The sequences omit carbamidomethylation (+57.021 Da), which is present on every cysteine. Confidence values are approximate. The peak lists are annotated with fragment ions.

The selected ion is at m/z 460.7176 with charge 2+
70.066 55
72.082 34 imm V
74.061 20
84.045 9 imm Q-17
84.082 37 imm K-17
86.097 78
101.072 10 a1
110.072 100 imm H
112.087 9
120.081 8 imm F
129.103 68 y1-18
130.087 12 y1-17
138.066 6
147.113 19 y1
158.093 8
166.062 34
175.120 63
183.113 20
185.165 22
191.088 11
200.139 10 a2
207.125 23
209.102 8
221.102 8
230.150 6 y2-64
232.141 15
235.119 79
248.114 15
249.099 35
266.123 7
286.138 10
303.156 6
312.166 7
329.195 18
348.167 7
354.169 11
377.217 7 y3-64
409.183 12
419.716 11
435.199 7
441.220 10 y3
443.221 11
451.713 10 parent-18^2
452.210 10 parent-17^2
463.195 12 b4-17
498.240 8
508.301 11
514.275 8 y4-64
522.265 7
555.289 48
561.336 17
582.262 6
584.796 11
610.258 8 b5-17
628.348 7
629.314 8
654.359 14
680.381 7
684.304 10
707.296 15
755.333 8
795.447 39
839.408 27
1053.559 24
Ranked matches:
1. QVDHFM[+15.9949]K	strong, 85%
Modifications: oxidation on M6 | Molecular formula: C40H61N11O12S | Calculated mass: 919.4222 Da | Error: -1.7 ppm | Bond coverage: 2 of 6 | Protein: Secreted protein (SRIMR7_38475, A0ABY3ZCP7) | Species: Streptomyces rimosus | Order taken from the database: Q1-H4, F5-M6

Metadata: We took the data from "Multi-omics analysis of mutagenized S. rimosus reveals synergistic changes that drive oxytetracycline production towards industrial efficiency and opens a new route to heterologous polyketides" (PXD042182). Sample from Streptomyces rimosus subsp. rimosus. The sample: material: cells. The enzyme used for digestion was trypsin. Spectrometer: Q Exactive HF. The peak lists were processed by MaxQuant, which moves fragments of known charge to their 1+ m/z.